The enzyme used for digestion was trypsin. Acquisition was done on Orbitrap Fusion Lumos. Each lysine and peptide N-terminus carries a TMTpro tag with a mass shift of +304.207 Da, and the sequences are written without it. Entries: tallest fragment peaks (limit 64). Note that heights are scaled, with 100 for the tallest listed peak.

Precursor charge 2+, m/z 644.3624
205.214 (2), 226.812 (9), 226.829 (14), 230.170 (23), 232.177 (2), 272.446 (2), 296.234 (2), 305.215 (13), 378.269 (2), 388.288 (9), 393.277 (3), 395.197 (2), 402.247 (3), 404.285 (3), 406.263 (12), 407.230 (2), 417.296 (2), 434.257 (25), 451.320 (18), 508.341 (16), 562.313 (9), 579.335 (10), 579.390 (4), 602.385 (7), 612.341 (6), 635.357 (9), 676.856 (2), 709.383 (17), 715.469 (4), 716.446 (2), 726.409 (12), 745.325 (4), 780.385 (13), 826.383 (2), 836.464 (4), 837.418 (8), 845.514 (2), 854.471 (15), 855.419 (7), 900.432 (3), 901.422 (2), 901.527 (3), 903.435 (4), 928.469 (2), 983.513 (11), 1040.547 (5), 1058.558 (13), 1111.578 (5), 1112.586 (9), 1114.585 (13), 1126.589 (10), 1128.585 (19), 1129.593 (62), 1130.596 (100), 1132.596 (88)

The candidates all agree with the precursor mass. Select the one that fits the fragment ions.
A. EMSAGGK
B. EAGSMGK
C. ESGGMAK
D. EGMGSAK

Choice B (EAGSMGK).

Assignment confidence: 0.90
Explained peaks:
305.215,cleaved tag
406.263,a(1)
434.257,b(1)
451.320,y(1)
508.341,y(2)
562.313,b(3)
635.357,precursor-H2O++
709.383,y(4)-NH3
726.409,y(4)
780.385,b(5)
836.464,y(6)-H2O
837.418,b(6)
854.471,y(6)